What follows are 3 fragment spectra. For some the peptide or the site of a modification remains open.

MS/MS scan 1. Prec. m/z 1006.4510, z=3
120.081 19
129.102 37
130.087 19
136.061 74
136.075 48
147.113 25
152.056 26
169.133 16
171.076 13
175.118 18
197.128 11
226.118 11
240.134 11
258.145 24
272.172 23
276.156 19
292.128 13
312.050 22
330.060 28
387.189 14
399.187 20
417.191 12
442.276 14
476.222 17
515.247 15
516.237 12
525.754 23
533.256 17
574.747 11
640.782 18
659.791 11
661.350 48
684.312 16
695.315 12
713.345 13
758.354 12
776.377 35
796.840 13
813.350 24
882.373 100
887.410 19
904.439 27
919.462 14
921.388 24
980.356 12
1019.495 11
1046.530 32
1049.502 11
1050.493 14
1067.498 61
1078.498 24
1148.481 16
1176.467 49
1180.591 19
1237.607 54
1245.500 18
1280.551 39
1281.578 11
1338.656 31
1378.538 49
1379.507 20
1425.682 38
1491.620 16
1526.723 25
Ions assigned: 147.113 -> y1 | 276.156 -> y2 | 533.256 -> y4 | 661.350 -> y5 | 776.377 -> y6 | 904.439 -> y7 | 1067.498 -> y8 | 1180.591 -> y9 | 1237.607 -> y10 | 1338.656 -> y11 | 1425.682 -> y12 | 713.345 -> y12²⁺ | 1526.723 -> y13 | 1019.495 -> y18²⁺ | 684.312 -> b6 | 813.350 -> b7 | 980.356 -> b8 | 1176.467 -> b10 | 1378.538 -> b12 | 1491.620 -> b13 | 796.840 -> b14²⁺ | 129.102 -> y1-H2O | 130.087 -> y1-NH3 | 258.145 -> y2-H2O | 387.189 -> y3-H2O | 515.247 -> y4-H2O | 516.237 -> y4-NH3 | 758.354 -> y6-H2O | 887.410 -> y7-NH3 | 1049.502 -> y8-H2O | 1050.493 -> y8-NH3 | 882.373 -> b8-H3PO4 | 1078.498 -> b10-H3PO4 | 1245.500 -> b11-H2O | 1280.551 -> b12-H3PO4 | 640.782 -> b12-H3PO4²⁺ | 1148.481 -> a10 | 169.133 -> internal PV-CO | 197.128 -> internal PV | 292.128 -> internal YQ | 399.187 -> internal PVSD | 120.081 -> F immonium | 136.075 -> Y immonium
ID: [Gln->pyro-Glu]-QGFPDRES[Phospho]PVSDLTSTGLYQDKQEEK
Estimated probability: 99%
Formula: C126H194N33O51P
Cleavages seen: 17 of 25
From protein: Microtubule-associated protein 1B (Map1b, P14873)
Protein's organism: Mus musculus
Precursor neutral mass: 3016.331 Da

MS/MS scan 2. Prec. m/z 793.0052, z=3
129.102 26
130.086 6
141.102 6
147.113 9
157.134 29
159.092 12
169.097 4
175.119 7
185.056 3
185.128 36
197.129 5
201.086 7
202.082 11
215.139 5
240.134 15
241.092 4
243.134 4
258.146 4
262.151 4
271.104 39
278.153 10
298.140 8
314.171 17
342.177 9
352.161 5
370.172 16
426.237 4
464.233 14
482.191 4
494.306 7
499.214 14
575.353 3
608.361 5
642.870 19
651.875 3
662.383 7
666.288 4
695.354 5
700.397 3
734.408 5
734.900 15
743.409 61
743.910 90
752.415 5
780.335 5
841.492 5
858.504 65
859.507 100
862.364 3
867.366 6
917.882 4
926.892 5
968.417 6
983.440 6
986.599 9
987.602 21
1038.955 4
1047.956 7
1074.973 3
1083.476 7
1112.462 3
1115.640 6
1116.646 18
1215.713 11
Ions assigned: 147.113 -> y1 | 278.153 -> y2 | 464.233 -> y3 | 666.288 -> y5 | 780.335 -> y6 | 867.366 -> y7 | 968.417 -> y8 | 1112.462 -> y10 | 185.128 -> b2 | 314.171 -> b3 | 129.102 -> y1-H2O | 130.086 -> y1-NH3 | 862.364 -> y15-H3PO4²⁺ | 926.892 -> y16-H3PO4²⁺ | 983.440 -> y17-H3PO4²⁺ | 1047.956 -> y18-H3PO4²⁺ | 1083.476 -> y19-H3PO4²⁺ | 157.134 -> a2 | 159.092 -> W immonium
ID: IAELEEERS[Phospho]QGSTSNSDWMK
Estimated probability: 75%
Alternatives: IAELEEERSQGS[Phospho]TSNSDWMK (prob. 20%)
From protein: Microtubule-associated protein 1B (Map1b, P14873)
Protein's organism: Mus musculus
Precursor neutral mass: 2375.994 Da

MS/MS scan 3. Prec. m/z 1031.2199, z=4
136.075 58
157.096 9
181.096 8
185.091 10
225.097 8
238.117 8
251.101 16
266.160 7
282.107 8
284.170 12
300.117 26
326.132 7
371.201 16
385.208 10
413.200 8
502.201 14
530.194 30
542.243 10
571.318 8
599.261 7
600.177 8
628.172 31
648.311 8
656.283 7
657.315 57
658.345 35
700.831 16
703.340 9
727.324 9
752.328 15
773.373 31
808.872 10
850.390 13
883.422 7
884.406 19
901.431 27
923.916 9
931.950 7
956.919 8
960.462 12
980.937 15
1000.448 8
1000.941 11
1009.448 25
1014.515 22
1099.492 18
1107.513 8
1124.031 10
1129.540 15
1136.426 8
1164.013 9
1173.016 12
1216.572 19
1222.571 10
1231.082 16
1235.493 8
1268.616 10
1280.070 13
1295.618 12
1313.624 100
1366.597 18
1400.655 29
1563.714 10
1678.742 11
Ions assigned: 284.170 -> y2 | 371.201 -> y3 | 571.318 -> y5 | 658.345 -> y6 | 773.373 -> y7 | 901.431 -> y8 | 1014.515 -> y9 | 1129.540 -> y10 | 1216.572 -> y11 | 1313.624 -> y12 | 657.315 -> y12²⁺ | 1400.655 -> y13 | 700.831 -> y13²⁺ | 1563.714 -> y14 | 1678.742 -> y15 | 628.172 -> b5 | 1366.597 -> b13 | 752.328 -> b14²⁺ | 808.872 -> b15²⁺ | 923.916 -> b17²⁺ | 980.937 -> b18²⁺ | 1009.448 -> b19²⁺ | 1173.016 -> b22²⁺ | 1280.070 -> b24²⁺ | 266.160 -> y2-H2O | 883.422 -> y8-H2O | 884.406 -> y8-NH3 | 1295.618 -> y12-H2O | 648.311 -> y12-H2O²⁺ | 530.194 -> b5-H3PO4 | 1136.426 -> b11-H2O | 1235.493 -> b12-H2O | 1268.616 -> b13-H3PO4 | 703.340 -> b14-H3PO4²⁺ | 850.390 -> b16-H2O²⁺ | 931.950 -> b18-H3PO4²⁺ | 960.462 -> b19-H3PO4²⁺ | 1000.448 -> b19-H2O²⁺ | 1000.941 -> b19-NH3²⁺ | 1099.492 -> b21-H2O²⁺ | 1124.031 -> b22-H3PO4²⁺ | 1164.013 -> b22-H2O²⁺ | 1231.082 -> b24-H3PO4²⁺ | 600.177 -> a5 | 157.096 -> internal SP-CO | 185.091 -> internal SP | 225.097 -> internal SH | 251.101 -> internal YS | 282.107 -> internal PSD-H2O | 300.117 -> internal PSD | 413.200 -> internal PSDI | 542.243 -> internal PTEVD | 656.283 -> internal PSDIQD | 136.075 -> Y immonium
ID: [Gln->pyro-Glu]-QS[Phospho]PDHPTLGASVLHITENGPTEVDYSPSDIQDSSLSHK
Estimated probability: 98%
Formula: C173H266N47O68P
Cleavages seen: 21 of 37
From protein: Microtubule-associated protein 1B (Map1b, P14873)
Protein's organism: Mus musculus
Precursor neutral mass: 4120.850 Da

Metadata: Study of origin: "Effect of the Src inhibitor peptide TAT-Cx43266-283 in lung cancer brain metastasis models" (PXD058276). The origin of the sample is Mus musculus. The study tests whether the Src inhibitor peptide TAT-Cx43266-283 acts against lung cancer brain metastasis, using cancer stem cells from the murine LLC lung cancer line in vitro and as intracranial implants in immunocompetent mice. Phosphoproteomics of cells or brain tumour tissue was used to find signalling pathways changed by the peptide. The sample: extract: phosphopeptides (titanium dioxide enrichment). Protein digestion was performed with trypsin. Instrument for these spectra: Q Exactive.